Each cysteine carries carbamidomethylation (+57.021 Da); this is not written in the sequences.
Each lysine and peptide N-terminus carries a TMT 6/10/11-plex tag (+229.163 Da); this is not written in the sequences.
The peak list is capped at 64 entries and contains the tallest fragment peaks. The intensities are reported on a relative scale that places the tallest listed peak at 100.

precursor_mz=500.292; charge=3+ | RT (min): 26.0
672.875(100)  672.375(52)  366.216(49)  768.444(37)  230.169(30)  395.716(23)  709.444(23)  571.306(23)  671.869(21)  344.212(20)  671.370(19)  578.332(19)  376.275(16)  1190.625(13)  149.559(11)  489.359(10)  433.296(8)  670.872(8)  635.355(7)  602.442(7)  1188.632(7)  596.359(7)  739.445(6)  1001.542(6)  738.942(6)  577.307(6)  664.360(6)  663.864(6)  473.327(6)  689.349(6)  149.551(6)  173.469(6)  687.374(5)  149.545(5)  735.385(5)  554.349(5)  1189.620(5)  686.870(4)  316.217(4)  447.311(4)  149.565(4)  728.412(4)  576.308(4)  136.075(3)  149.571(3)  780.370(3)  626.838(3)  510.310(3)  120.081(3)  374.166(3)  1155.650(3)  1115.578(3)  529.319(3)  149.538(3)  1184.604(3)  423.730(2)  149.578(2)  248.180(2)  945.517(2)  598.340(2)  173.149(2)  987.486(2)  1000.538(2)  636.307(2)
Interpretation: NPIVDLYGK plus a sodium ion in place of a proton (+21.982 Da), site not determined
Confidence: strong, 90%
From protein: NAD-specific glutamate dehydrogenase (CTHT_0027020, G0S6V6) | Residues: 684-692 | Protein's organism: Chaetomium thermophilum | Observed mass: 1497.854 Da
Fragment ions:
mz,ion
136.075,Imm-Y
230.169,tag ion
316.217,a1
344.212,b1
376.275,y1
423.730,y5^2
433.296,y2
554.349,b3
578.332,y8^2
596.359,y3
709.444,y4
945.517,y6
1155.650,y8

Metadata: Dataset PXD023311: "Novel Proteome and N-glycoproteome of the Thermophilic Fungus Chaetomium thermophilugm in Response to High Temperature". The sample comes from Thermochaetoides thermophila. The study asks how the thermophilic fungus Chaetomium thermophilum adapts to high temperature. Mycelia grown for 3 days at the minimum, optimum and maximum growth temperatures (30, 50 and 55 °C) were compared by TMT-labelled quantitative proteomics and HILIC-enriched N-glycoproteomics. Sample details: strain: CGMCC 3.17990; material: mycelium; medium: CCM medium; time: 3 days growth; temperature: 30, 50 and 55 °C mixed in one TMT set; fraction: 13. Protease used: trypsin. Data were collected with HCD fragmentation on Q Exactive Plus.